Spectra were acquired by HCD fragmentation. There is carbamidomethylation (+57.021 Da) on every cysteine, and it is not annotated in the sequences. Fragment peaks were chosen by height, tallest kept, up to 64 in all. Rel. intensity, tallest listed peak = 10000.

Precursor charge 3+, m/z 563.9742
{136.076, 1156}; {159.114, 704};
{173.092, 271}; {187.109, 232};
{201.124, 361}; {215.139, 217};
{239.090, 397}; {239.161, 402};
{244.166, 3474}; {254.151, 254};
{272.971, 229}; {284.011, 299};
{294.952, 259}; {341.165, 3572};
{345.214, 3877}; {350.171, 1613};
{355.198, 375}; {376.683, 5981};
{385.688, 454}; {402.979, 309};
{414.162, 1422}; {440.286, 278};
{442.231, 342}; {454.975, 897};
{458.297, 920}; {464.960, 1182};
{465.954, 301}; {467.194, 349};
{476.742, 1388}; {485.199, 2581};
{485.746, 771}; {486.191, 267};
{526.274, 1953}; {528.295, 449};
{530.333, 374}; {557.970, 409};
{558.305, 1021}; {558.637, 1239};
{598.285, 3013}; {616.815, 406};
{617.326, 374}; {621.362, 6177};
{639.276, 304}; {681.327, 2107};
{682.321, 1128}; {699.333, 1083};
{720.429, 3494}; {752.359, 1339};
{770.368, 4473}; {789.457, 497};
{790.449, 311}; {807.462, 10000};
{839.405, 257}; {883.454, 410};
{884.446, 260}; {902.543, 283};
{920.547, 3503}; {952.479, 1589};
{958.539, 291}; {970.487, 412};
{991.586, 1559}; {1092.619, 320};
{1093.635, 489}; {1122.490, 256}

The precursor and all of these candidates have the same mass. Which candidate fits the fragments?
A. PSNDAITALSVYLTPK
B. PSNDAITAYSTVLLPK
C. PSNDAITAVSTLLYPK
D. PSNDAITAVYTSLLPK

PSNDAITALSVYLTPK, option A. Matched b and y ions stand at 15 for A, 9 for B, 9 for C and 9 for D.

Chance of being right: 99%
Identified fragments: {"244.17": "y_2+", "345.21": "y_3+", "458.30": "y_4+", "621.36": "y_5+", "720.43": "y_6+", "807.46": "y_7+", "920.55": "y_8+", "991.59": "y_9+", "414.16": "b_4+", "485.20": "b_5+", "598.29": "b_6+", "699.33": "b_7+", "770.37": "b_8+", "883.45": "b_9+", "970.49": "b_10+", "440.29": "y_4-H2O+", "789.46": "y_7-H2O+", "902.54": "y_8-H2O+", "467.19": "b_5-H2O+", "681.33": "b_7-H2O+", "752.36": "b_8-H2O+", "952.48": "b_10-H2O+", "557.97": "precursor-H2O+++", "558.31": "precursor-NH3+++", "159.11": "SV-CO internal", "173.09": "TA internal", "187.11": "SV internal", "201.12": "LS internal", "215.14": "IT internal", "350.17": "SVY internal", "136.08": "imm(Y)", "558.64": "precursor-NH3+++ iso1"}